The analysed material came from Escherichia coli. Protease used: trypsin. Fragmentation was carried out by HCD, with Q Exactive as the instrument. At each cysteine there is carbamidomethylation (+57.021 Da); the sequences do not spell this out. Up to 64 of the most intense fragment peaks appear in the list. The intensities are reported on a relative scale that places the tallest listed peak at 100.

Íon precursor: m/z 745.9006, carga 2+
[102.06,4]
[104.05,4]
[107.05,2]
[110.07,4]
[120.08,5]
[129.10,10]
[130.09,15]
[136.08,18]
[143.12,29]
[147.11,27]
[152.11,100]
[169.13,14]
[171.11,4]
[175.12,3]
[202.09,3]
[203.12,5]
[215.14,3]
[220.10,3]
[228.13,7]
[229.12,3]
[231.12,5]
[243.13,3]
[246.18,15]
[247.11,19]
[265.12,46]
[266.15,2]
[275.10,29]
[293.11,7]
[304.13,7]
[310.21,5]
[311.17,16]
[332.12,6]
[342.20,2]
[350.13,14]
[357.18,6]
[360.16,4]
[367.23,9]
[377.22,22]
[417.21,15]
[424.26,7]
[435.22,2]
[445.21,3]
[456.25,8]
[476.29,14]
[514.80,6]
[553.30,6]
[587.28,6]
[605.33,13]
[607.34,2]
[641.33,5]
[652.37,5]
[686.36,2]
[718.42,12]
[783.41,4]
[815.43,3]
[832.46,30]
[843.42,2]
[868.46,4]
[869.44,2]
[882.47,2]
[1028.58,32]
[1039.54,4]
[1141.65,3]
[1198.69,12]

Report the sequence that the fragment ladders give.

The precursor ion at m/z 745.9006 carries charge 2+, so its neutral mass is 1489.787 Da.

Here is the y series, read from the C-terminus and starting from water plus a proton (19.018):
y1 147.11: +128.09 = K
y2 246.18: +99.07 = V
y3 377.22: +131.04 = M
y4 476.29: +99.07 = V
y5 605.33: +129.04 = E
y6 718.42: +113.09 = L/I
y7 832.46: +114.04 = N
y 1028.58: +196.12 = a gap that fits P + V (order open)
y 1198.69: +170.11 = a gap that fits A + V, or G + L/I (order open)
Delta mass, final y ion to intact peptide (MH+): 292.10 = a gap that fits E + Y (order open)

b fragments, read from the N-terminus, starting with one proton (1.007):
b2 293.11: +292.10 = a gap that fits E + Y (order open)
b3 350.13: +57.02 = G

The complement of y 1028.58 lies 113.09 from b 350.13: L/I

So far the sequence reads {292.10}GL{196.12}NLEVMVK, with masses in place of the unread parts. Each L may be isoleucine.

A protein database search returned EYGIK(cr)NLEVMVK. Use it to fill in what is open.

292.10 = EY (calculated 292.106)
196.12 = K(cr) (calculated 196.121)
Total: 1489.785 Da calculated, 1489.787 Da from the precursor.

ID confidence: almost certain
Ions assigned:
265.12 → a2
1028.58 → y8
832.46 → y7
275.10 → b2-H2O
143.12 → internal GI-CO
147.11 → y1
377.22 → y3
136.08 → imm Y
311.17 → internal K(cr)N
246.18 → y2
130.09 → y1-NH3
350.13 → b3
476.29 → y4
605.33 → y5
1198.69 → y10
718.42 → y6
129.10 → y1-H2O
367.23 → internal GIK(cr)
456.25 → internal NLEV
293.11 → b2
228.13 → internal NL
424.26 → internal IK(cr)N
357.18 → internal NLE
514.80 → y8 2+
553.30 → internal K(cr)NLE
332.12 → b3-H2O
231.12 → internal VM
641.33 → b5-H2O
310.21 → internal IK(cr)
203.12 → internal VM-CO
104.05 → imm M
868.46 → b7-H2O
102.06 → a1
171.11 → internal GI
360.16 → internal EVM
243.13 → internal LE
445.21 → b4-H2O
815.43 → y7-NH3
229.12 → internal EV
215.14 → internal LE-CO
869.44 → b7-NH3
435.22 → b7-NH3 2+
342.20 → internal LEV